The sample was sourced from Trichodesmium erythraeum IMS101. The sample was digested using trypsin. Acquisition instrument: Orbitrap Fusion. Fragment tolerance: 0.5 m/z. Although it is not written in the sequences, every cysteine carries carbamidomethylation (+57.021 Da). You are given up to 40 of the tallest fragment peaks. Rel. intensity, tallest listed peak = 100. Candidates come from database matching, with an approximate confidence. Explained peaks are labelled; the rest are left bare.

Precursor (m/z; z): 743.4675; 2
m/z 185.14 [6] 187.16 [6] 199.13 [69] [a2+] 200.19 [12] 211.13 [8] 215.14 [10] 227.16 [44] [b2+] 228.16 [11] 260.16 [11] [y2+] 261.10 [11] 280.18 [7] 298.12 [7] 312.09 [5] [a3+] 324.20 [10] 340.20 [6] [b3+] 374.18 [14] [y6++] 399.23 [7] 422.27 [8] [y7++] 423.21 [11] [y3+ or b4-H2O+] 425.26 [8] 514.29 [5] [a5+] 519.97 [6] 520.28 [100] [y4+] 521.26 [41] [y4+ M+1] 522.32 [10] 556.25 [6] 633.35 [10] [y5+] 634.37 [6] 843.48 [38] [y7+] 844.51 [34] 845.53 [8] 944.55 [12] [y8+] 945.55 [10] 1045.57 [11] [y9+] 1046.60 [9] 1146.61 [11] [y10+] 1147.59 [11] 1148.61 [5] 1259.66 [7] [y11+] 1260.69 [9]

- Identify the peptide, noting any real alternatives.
  LILTTTPLLPYLK
Match probability: 99%

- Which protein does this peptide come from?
  AMP-dependent synthetase and ligase (Tery_2109, Q113H9), residues 112 to 124.

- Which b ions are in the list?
  b2 and b3.

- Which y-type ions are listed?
  y2, y4, y5, y6, y7, y8, y9, y10 and y11.

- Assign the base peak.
  The signal at m/z 520.28 corresponds to y4+, namely the last 4 residues (PYLK), charge 1+.